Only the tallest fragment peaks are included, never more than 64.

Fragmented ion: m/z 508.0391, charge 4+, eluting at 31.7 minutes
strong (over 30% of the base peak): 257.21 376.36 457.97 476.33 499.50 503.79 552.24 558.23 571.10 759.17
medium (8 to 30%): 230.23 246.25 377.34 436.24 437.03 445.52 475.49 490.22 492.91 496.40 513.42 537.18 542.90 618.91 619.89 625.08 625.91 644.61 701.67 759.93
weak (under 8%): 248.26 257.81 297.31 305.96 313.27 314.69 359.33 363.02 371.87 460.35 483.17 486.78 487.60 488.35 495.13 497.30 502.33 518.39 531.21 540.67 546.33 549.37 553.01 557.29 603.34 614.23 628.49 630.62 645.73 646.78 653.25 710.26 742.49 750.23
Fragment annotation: y1 376.36, y2 513.42, y2^2+ 257.21, y3 628.49, y4 742.49, y5^2+ 445.52, y7^2+ 558.23, b2 460.35, b3 557.29, b4^2+ 457.97, b6^2+ 571.10, b7^2+ 644.61, b8^2+ 701.67, b9^2+ 759.17, b10^3+ 552.24, y2-17 496.40, precursor-18^4+ 503.79, y1 13C 377.34
Proposed peptide: (+229.16)-ETPK(+229.16)PEFNN(+0.98)HK(+229.16) [highly likely, 90%]; else (+229.16)-ETPK(+229.16)PEFN(+0.98)NHK(+229.16) [less likely, 10%]
These differ only in where the modification sits.
Modified residues: a TMT 6/10/11-plex tag on the N-terminus, a TMT 6/10/11-plex tag on K4, deamidation on N9 and a TMT 6/10/11-plex tag on K11
Molecular formula: C83[13C]12H148N19[15N]3O26
Calculated monoisotopic mass: 2028.1249 Da
Error: +1.2 ppm
Backbone bonds with an ion: 8 of 10
Protein: Ryanodine receptor 2 (Ryr2, E9Q401)
Residues: 1364-1374
Residues the ladder does not order: E1-T2, P5-E6

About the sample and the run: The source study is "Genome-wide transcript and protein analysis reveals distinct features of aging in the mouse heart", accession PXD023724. Biological source: Mus musculus. Experimental condition: strain: Diversity Outbred; material: heart; mixed in run: 10 mice of ages 6, 12 and 18 months, both sexes. Proteins were digested with trypsin. The fragmentation method was CID, and the measurements were made on Orbitrap Fusion. Low-resolution MS/MS; allow 0.5 m/z on fragment masses.